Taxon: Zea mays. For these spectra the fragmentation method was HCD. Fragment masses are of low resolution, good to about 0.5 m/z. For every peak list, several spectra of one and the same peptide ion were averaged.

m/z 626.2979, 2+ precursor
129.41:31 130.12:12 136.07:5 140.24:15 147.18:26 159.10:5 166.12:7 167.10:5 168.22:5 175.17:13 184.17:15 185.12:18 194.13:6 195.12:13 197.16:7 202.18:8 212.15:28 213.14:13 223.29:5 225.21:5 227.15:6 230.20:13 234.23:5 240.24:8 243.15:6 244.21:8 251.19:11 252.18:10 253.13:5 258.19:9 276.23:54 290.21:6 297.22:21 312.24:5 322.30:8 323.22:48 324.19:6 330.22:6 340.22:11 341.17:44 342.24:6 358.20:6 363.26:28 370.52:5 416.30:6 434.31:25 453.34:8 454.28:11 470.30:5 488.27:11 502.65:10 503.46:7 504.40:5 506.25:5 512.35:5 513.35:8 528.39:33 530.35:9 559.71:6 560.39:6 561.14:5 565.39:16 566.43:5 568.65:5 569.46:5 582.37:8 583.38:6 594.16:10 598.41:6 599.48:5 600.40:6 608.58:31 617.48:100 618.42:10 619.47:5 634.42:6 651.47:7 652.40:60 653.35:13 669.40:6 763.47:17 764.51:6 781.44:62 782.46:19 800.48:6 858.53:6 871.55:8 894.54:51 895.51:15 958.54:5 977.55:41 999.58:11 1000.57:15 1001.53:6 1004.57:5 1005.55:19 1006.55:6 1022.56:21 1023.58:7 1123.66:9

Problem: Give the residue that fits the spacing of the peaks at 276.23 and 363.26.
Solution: The peaks are 87.03 apart, matching serine (S) with residue mass 87.03.

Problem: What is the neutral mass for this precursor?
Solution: Multiplying (m/z − 1.00728) by 2 gives a neutral mass of 1250.581 Da.

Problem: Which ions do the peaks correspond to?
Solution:
- y1, 147.18
- y2, 276.23
- y3, 363.26
- y4, 434.31
- y5, 565.39
- y6, 652.40
- y7, 781.44
- y8, 894.54
- y9, 1022.56
- y10, 1123.66
- b2, 230.20
- b3, 358.20
- b5, 600.40
- y1-NH3, 130.12
- y2-H2O, 258.19
- y4-H2O, 416.30
- y6-H2O, 634.42
- y9-H2O, 1004.57
- y9-NH3, 1005.55
- b2-H2O, 212.15
- b3-H2O, 340.22
- b3-NH3, 341.17
- b4-H2O, 453.34
- b4-NH3, 454.28
- b5-H2O, 582.37
- b6-H2O, 669.40
- b7-H2O, 800.48
- b8-H2O, 871.55
- b9-H2O, 958.54
- a2, 202.18
- a3, 330.22
- parent-H2O++, 617.48
- y5 isotope, 566.43
- y6 isotope, 653.35
- y7 isotope, 782.46
- y8 isotope, 895.51
- y9-NH3 isotope, 1006.55
- y9 isotope, 1023.58

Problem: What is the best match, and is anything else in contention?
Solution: QTQLESMASEK - 0.99

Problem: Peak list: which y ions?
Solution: y1, y2, y3, y4, y5, y6, y7, y8, y9 and y10.